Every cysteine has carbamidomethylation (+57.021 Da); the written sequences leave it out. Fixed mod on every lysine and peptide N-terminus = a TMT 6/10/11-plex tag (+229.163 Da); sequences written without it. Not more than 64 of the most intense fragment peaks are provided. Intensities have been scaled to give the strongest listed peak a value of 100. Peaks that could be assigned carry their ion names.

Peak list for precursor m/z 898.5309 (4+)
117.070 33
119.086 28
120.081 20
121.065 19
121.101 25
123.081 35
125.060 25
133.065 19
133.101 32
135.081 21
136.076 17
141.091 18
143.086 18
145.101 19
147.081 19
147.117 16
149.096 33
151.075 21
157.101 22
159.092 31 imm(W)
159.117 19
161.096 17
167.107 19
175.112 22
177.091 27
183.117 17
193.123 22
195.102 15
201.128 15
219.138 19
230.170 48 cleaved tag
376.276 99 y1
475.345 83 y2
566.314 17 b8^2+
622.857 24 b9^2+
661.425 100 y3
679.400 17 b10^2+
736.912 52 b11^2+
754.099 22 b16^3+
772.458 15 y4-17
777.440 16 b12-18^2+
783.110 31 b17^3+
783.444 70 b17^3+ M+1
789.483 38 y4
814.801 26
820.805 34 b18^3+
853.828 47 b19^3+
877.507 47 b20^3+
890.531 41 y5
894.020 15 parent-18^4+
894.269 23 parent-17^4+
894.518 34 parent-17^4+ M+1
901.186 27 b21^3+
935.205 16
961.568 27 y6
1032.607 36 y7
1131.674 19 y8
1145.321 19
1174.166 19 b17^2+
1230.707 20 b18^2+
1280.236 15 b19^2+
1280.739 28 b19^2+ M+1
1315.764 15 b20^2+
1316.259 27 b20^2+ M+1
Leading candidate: TSDRLETVILDVTKTESIVAATQWVK, 99%
PTMs: only the fixed ones; Molecular formula: C152[13C]12H275N36[15N]3O49; Theoretical neutral mass: 3590.0539 Da; Error: +11.3 ppm; Cleavages seen: 14 of 25; Neutral mass: 3590.094 Da; Order not fixed by the main ion series: T1-V8, V12-E16

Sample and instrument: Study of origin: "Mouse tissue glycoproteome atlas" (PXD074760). Derived from Mus musculus. Sample details: strain: C57BL/6N; material: small intestine; extract: glycopeptide enriched (ZIC-HILIC); sex: 5 male and 5 female mice plus pooled reference in one TMT set. The sample was digested using trypsin. Recorded with HCD fragmentation (instrument: Orbitrap Exploris 240).